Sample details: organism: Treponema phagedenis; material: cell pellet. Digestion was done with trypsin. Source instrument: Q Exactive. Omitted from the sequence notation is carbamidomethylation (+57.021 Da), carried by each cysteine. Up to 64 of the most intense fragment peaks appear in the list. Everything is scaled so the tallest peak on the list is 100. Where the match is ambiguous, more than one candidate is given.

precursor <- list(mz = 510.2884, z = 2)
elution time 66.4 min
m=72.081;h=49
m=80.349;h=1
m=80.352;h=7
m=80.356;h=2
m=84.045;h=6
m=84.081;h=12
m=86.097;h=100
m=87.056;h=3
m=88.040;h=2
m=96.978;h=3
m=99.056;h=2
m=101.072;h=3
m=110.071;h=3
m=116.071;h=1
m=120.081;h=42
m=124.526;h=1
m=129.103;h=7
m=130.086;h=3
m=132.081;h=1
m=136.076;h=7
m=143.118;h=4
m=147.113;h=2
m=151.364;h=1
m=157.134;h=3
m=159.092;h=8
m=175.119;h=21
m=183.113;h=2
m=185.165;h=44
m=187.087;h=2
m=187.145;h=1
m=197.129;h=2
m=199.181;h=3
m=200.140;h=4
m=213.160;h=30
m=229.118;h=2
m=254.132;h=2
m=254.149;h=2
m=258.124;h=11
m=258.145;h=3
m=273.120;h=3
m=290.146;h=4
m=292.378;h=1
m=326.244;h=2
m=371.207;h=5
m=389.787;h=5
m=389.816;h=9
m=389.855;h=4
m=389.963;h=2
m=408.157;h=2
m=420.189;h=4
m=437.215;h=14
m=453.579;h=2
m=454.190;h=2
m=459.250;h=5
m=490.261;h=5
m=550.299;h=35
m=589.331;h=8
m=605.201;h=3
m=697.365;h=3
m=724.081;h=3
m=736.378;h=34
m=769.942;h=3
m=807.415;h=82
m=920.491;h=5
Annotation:
mz,ion
175.119,y1
290.146,y2
437.215,y3
550.299,y4
736.378,y5
807.415,y6
920.491,y7
213.160,b2
273.120,y2-NH3
420.189,y3-NH3
185.165,a2
258.124,int. AW
371.207,int. LAW
72.081,immonium V
86.097,immonium L/I
88.040,immonium D
120.081,immonium F
159.092,immonium W
Interpretation: VLAWIFDR (confident, 99%)
Chemical formula: C50H74N12O11
Mass error: +2.2 ppm
Intensity explained: 76%
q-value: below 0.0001
Neutral mass: 1018.562 Da